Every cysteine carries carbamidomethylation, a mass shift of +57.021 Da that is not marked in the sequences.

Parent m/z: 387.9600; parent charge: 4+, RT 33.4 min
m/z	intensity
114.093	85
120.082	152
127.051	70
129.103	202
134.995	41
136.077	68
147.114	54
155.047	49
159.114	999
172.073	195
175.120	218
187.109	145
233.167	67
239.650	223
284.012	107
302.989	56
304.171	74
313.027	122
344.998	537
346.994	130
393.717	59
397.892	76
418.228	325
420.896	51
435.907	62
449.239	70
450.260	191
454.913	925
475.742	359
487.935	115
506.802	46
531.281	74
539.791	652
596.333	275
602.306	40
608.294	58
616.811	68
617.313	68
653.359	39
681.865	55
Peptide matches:
1. SVGNIKDVQ(deam)EFRR, 99%
Chemical formula: C66H109N21O22
Monoisotopic mass: 1547.8056 Da
Precursor mass error: +3.4 ppm
Share of listed intensity explained: 69%
Backbone bonds with an ion: 10 of 12
From protein: Glutamate receptor 3 (GRIA3, P42263)
Protein positions: 192-204
Stretches of unproven order: V8-Q9, F11-R12
Assignments:
120.082 F immonium
159.114 a2
172.073 int(GN)
175.120 y1
187.109 b2
239.650 y3^2
304.171 y4^2
397.892 y9^3
418.228 y6^2
435.907 y10^3
454.913 y11^3
475.742 y7^2
487.935 y12^3
531.281 y8-NH3^2
539.791 y8^2
596.333 y9^2
653.359 y10^2
681.865 y11^2

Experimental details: Taxon: Homo sapiens. Digest: trypsin. Acquired with HCD fragmentation.